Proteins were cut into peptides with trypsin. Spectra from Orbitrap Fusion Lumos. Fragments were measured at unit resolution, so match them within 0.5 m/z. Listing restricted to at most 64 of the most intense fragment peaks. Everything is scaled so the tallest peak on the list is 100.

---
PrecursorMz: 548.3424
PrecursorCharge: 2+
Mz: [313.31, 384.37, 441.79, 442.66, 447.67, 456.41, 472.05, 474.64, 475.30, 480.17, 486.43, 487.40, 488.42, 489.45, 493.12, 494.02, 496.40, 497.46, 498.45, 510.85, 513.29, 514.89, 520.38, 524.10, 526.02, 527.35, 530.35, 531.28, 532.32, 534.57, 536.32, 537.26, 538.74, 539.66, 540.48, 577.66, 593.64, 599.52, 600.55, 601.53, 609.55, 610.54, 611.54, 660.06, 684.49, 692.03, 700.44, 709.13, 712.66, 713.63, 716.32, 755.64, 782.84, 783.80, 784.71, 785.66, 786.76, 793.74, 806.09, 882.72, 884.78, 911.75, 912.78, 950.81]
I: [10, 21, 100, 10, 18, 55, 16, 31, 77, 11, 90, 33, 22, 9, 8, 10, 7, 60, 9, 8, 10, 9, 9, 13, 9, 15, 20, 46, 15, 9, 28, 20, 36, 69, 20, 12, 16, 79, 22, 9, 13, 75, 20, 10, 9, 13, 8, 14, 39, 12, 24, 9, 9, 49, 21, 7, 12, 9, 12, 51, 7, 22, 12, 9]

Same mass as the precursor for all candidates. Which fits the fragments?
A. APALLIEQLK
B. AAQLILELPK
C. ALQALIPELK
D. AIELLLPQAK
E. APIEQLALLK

C.

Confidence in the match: high, 99%
Annotated peaks:
486.43	y4
599.52	y5
610.54	b6
539.66	prec-18^2+
497.46	b5
456.41	y8^2+
783.80	y7
712.66	y6
487.40	y4 isotope
600.55	y5 isotope
911.75	y8
784.71	y7 isotope
384.37	b4
611.54	b6 isotope
713.63	y6 isotope
912.78	y8 isotope
313.31	b3
498.45	b5 isotope